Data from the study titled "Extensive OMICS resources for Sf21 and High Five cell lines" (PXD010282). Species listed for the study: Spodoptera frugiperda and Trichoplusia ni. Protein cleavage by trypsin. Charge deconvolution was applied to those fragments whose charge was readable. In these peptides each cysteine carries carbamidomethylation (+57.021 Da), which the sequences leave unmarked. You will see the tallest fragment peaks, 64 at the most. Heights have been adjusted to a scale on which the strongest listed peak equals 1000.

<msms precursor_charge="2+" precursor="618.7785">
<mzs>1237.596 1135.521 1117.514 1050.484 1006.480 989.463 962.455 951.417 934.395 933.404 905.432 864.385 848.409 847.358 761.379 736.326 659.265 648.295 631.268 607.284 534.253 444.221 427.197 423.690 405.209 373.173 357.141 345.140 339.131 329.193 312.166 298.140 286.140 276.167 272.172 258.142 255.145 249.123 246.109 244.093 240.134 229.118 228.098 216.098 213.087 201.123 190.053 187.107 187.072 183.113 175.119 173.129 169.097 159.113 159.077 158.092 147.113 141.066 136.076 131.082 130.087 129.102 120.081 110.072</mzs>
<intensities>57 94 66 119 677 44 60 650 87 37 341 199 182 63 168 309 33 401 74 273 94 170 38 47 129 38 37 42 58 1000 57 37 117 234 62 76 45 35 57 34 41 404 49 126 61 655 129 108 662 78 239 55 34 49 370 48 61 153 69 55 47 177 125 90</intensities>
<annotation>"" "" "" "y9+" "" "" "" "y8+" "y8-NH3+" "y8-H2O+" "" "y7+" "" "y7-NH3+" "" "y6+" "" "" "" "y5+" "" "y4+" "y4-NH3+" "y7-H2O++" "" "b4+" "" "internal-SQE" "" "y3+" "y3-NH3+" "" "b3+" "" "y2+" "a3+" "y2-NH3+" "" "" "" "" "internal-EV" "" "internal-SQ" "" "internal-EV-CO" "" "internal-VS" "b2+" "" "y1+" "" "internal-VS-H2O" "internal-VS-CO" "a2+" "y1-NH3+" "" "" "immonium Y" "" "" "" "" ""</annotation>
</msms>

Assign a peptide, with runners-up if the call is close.
1) GEVSQEYN(+0.98)GPR | 99%

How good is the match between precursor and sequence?
The calculated m/z equals 618.7782; accordingly, the error equals +0.5 ppm.

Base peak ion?
m/z 329.193 is labelled y3+, which refers to the last 3 residues (GPR), charge 1+.